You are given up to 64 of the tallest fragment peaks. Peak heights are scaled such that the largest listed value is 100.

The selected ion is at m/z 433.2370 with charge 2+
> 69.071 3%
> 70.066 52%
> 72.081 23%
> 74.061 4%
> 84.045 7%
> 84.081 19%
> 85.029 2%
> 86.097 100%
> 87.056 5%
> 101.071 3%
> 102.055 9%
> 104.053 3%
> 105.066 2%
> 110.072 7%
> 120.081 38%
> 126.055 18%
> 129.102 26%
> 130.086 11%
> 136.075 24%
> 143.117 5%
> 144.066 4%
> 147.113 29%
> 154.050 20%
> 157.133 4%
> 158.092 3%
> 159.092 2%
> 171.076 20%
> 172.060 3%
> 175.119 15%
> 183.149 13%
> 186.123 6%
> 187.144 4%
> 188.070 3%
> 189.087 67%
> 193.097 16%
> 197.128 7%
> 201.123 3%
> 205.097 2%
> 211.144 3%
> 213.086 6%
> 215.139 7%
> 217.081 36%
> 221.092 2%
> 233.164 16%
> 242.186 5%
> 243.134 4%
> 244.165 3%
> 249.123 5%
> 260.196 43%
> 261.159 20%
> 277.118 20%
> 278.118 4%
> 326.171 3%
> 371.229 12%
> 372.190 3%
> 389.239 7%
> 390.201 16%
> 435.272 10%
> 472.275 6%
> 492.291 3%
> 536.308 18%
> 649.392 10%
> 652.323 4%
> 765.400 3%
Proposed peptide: SEIFELK - 0.99
Mods: none; Molecular formula: C40H64N8O13; Theoretical neutral mass: 864.4593 Da; Backbone bonds with an ion: 5 of 6; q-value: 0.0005; Observed mass: 864.459 Da; Residues the ladder does not order: S1-E2
Peak annotations:
> 69.071 3% = none
> 70.066 52% = none
> 72.081 23% = none
> 74.061 4% = none
> 84.045 7% = E-H2O immonium
> 84.081 19% = K-NH3 immonium
> 85.029 2% = none
> 86.097 100% = L/I immonium
> 87.056 5% = none
> 101.071 3% = none
> 102.055 9% = E immonium
> 104.053 3% = none
> 105.066 2% = none
> 110.072 7% = none
> 120.081 38% = F immonium
> 126.055 18% = none
> 129.102 26% = y1-H2O
> 130.086 11% = y1-NH3
> 136.075 24% = none
> 143.117 5% = none
> 144.066 4% = none
> 147.113 29% = y1
> 154.050 20% = none
> 157.133 4% = none
> 158.092 3% = none
> 159.092 2% = none
> 171.076 20% = none
> 172.060 3% = none
> 175.119 15% = none
> 183.149 13% = none
> 186.123 6% = none
> 187.144 4% = none
> 188.070 3% = none
> 189.087 67% = a2
> 193.097 16% = none
> 197.128 7% = none
> 201.123 3% = none
> 205.097 2% = none
> 211.144 3% = none
> 213.086 6% = none
> 215.139 7% = EI-CO internal
> 217.081 36% = b2
> 221.092 2% = none
> 233.164 16% = IF-CO internal
> 242.186 5% = y2-H2O
> 243.134 4% = EI internal
> 244.165 3% = none
> 249.123 5% = FE-CO internal
> 260.196 43% = y2
> 261.159 20% = IF internal
> 277.118 20% = FE internal
> 278.118 4% = none
> 326.171 3% = none
> 371.229 12% = y3-H2O
> 372.190 3% = EIF-H2O internal
> 389.239 7% = y3
> 390.201 16% = EIF internal
> 435.272 10% = none
> 472.275 6% = none
> 492.291 3% = none
> 536.308 18% = y4
> 649.392 10% = y5
> 652.323 4% = none
> 765.400 3% = none

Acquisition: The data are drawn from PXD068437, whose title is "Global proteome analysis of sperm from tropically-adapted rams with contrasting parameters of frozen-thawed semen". The sample originates from Ovis aries. Sample details: strain: hair sheep. Proteolytic enzyme: trypsin. The mass spectrometer used for acquisition was Q Exactive Plus.